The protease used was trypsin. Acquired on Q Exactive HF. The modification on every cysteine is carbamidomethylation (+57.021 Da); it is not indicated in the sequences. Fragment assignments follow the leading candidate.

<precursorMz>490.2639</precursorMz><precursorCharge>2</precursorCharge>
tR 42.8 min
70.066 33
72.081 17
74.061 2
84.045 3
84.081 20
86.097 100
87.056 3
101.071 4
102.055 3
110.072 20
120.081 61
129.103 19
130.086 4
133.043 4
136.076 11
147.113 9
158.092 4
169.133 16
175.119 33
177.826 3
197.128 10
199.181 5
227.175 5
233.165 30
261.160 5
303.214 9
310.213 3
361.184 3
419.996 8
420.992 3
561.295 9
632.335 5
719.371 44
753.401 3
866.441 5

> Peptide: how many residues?
Peptide length = 9 residues.

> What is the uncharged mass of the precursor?
The value is 978.513 Da, the product of (m/z − 1.00728) and 2.

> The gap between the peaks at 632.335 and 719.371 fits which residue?
The observed gap, 87.036, agrees with the residue mass of serine (S), 87.032.

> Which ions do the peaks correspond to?
  175.119 y1 +R
  361.184 y3 +AD
  561.295 y5 +TV
  632.335 y6 +A
  719.371 y7 +S
  866.441 y8 +F
  261.160 b2 +LF
  158.092 y1-NH3
  233.165 a2
  72.081 immonium V
  74.061 immonium T
  86.097 immonium L/I
  120.081 immonium F

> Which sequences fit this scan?
LFSATVADR
Estimated confidence: very high, 99%